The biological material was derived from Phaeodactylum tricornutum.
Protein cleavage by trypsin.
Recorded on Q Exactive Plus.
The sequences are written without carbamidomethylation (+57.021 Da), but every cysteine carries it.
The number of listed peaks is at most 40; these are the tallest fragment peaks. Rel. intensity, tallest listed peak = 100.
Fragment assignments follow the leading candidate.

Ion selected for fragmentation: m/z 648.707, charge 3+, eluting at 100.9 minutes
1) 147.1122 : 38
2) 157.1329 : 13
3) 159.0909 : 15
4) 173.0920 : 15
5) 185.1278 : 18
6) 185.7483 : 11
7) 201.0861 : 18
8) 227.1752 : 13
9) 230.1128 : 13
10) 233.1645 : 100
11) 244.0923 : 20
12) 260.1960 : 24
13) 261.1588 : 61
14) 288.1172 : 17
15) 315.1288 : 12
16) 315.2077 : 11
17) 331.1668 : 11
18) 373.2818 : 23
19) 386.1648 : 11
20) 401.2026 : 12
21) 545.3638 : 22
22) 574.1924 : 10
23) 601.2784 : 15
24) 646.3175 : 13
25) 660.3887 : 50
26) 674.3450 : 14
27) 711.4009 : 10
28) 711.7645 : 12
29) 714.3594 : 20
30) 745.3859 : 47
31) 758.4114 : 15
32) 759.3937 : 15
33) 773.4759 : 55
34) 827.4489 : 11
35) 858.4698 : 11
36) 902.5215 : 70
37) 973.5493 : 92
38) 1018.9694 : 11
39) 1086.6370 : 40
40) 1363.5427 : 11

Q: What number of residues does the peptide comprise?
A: It has 19 residues.

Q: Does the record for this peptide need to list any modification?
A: No reportable modification.

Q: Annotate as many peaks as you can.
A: 233.1645 is a2, 973.5493 is y9, 902.5215 is y8, 261.1588 is b2, 773.4759 is y7, 660.3887 is y6, 745.3859 is b8, 1086.6370 is y10, 147.1122 is y1, 260.1960 is y2, 373.2818 is y3, 545.3638 is y5, 244.0923 is int. ADG, 201.0861 is int. AE, 185.1278 is int. AI, 288.1172 is int. DTA, 173.0920 is int. TA, 674.3450 is b7, 227.1752 is int. IL, 157.1329 is int. AI-CO, 315.1288 is int. ADGA, 401.2026 is int. LDTA, 858.4698 is b9

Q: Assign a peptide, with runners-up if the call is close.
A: FLVADGAAILAELDTALLK
Certainty: 99%

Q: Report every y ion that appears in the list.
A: y1, y2, y3, y5, y6, y7, y8, y9 and y10.

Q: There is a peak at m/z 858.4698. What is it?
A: m/z 858.4698 is b9: the first 9 residues (FLVADGAAI), charge 1+.